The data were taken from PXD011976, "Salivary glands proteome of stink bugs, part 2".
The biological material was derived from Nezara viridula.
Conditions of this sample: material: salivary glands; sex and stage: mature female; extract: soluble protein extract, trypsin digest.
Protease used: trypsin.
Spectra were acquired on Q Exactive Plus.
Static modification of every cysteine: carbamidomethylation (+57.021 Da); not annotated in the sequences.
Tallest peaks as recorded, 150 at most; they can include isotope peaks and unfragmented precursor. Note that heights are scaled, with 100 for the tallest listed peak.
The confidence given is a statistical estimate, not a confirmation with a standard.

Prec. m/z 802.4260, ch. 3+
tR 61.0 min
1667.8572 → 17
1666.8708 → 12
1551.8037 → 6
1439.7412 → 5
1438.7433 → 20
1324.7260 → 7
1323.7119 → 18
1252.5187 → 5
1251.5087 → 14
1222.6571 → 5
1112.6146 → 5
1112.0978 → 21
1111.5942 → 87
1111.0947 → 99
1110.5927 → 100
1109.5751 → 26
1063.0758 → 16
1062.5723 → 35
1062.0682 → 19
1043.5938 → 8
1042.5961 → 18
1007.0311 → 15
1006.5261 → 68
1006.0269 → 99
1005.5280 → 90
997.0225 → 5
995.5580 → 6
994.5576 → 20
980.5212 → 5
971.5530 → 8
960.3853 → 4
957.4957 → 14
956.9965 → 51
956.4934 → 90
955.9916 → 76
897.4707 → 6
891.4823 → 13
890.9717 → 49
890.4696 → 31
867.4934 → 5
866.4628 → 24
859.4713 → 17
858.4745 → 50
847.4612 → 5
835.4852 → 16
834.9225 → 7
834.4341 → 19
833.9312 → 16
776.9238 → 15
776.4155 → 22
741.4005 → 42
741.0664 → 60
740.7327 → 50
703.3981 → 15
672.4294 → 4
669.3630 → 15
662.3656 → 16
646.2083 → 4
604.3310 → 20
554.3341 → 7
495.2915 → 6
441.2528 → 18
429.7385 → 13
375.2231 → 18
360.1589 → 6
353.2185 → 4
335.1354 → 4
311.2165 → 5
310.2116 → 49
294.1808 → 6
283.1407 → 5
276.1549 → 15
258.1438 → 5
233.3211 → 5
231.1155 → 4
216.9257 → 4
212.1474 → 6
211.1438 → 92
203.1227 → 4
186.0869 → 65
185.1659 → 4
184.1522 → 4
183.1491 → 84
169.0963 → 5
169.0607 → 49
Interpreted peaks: y2 +EK 276.15, y3 +V 375.22, y5 +TQ 604.33, y6 +V 703.40, y7 +Y 866.46, y8 +K 994.56, y9 +D 1109.58, y10 +I 1222.66, y11 +T 1323.71, y11++ 662.37, y12 +D 1438.74, y13++ +L 776.42, y14 +D 1666.87, y14++ 833.93, y15++ +L 890.47, y16++ +M 955.99, y17++ +V 1005.53, y18++ +L 1062.07, y19++ +P 1110.59, y19+++ 740.73, b2 +GQ 186.09, b3 +P 283.14, b5 +LV 495.29, y2-H2O 258.14, y17-NH3++ 997.02, b2-NH3 169.06, internal PL-CO 183.15, internal VM-CO 203.12, internal PL 211.14, internal VM 231.12, internal PLV 310.21, internal MLD 360.16, internal PLVM 441.25, internal PLVML 554.33, internal PLVMLD 669.36, internal PL-CO M+1 184.15, internal PL M+1 212.15, internal PLV M+1 311.22, y19+++ M+1 741.07, y19+++ M+2 741.40, y13++ M+1 776.92, y14++ M+1 834.43, y15++ M+1 890.97, y16++ M+1 956.49, y16++ M+2 957.00, y16++ M+3 957.50, y8 M+1 995.56, y17++ M+1 1006.03, y17++ M+2 1006.53, y17++ M+3 1007.03, y18++ M+1 1062.57, y18++ M+2 1063.08, y19++ M+1 1111.09, y19++ M+2 1111.59, y19++ M+3 1112.10, y11 M+1 1324.73, y12 M+1 1439.74
Candidate: GQPLVMLDLDTIDKYVTQVEK, 99%
PTMs: none
Elemental formula: C107H177N25O35S
Calculated monoisotopic mass: 2404.2560 Da
Share of listed intensity explained: 87%
Bond coverage: 17 of 20
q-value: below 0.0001
Species: Nezara viridula
Measured neutral mass: 2404.256 Da